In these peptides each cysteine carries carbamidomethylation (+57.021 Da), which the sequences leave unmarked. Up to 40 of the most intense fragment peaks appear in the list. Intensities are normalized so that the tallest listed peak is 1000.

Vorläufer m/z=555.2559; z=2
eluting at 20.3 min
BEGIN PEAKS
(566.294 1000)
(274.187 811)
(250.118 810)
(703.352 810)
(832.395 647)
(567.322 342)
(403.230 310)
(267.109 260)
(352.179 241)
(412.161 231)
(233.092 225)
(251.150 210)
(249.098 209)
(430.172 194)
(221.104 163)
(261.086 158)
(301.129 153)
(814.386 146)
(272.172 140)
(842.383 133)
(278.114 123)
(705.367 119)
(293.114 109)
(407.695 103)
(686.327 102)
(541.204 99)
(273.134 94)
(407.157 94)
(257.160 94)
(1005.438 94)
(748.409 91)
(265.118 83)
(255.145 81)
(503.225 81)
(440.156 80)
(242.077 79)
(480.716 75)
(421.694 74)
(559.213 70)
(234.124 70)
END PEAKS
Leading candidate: NYEHYEVR (very high)
Formula: C49H68N14O16
Matched intensity: 76%
Protein match: Uncharacterized protein (LMXM_16_0020, E9AQF8)
Protein positions: 169-176
Species: Leishmania mexicana
Residues whose order the peaks leave open: N1-Y2, V7-R8
Assignments: y(2) +VR 274.187 | y(3) +E 403.230 | y(4) +Y 566.294 | y(5) +H 703.352 | y(5)(2+) 352.179 | y(6) +E 832.395 | b(2) +NY 278.114 | b(3) +E 407.157 | y(2)-NH3 257.160 | y(5)-NH3 686.327 | y(6)-H2O 814.386 | y(6)-H2O(2+) 407.695 | b(2)-NH3 261.086 | a(2) 250.118 | int EH-H2O 249.098 | int YE-CO 265.118 | int EH 267.109 | int HY-CO 273.134 | int YE 293.114 | int HY 301.129 | int YEH-H2O 412.161 | int YEH 430.172 | int EHYE 559.213

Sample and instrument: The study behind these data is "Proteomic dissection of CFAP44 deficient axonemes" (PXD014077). Organism(s): Leishmania mexicana MHOM/GT/2001/U1103. Sample details: strain: MHOM/GT/2001/U1103 Cas9 T7; material: flagellar skeletons (axonemes) of promastigotes; genotype: parental (Cas9 T7); extract: detergent- and salt-insoluble flagellar skeleton fraction. The peptides come from proteins digested with trypsin. Acquisition details: instrument Q Exactive, fragmentation HCD.